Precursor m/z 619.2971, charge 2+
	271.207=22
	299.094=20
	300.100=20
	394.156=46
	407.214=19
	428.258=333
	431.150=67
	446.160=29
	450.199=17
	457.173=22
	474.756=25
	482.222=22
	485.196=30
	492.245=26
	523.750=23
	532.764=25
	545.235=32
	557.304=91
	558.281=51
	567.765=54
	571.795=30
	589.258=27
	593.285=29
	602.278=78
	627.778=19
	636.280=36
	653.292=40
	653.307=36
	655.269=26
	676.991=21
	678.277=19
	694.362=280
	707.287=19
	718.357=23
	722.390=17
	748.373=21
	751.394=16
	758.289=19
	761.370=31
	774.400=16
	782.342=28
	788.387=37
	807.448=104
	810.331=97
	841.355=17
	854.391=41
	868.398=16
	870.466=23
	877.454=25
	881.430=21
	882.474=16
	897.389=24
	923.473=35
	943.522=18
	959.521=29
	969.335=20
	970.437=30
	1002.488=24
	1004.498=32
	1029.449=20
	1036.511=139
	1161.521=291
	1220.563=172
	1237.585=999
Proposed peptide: SNNDLHEPGVR
Confidence in the match: 0.99
Alternative assignments: none in contention
Matched intensity: 54%; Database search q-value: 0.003; Protein's organism: Mus musculus; Neutral mass: 1236.580 Da; Peptide ends: one end was not made by the enzyme; Stretches of unproven order: S1-N2, N3-D4, P8-R11
What each peak is: b3-17 299.094 | y4 428.258 | b4 431.150 | y5 557.304 | y6 694.362 | a7 782.342 | y7 807.448 | b7 810.331 | y9 1036.511 | parent 1237.585

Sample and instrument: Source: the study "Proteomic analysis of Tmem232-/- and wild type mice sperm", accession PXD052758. This sample is of Mus musculus origin. Recorded for this sample: material: sperm from caudal epididymis; time: 8 weeks old; multiplexed genotypes: Tmem232 knockout and wild type. Enzyme used for proteolysis: trypsin. Run on timsTOF Pro. Fragment m/z values are singly charged equivalents where a charge could be assigned, and as recorded otherwise.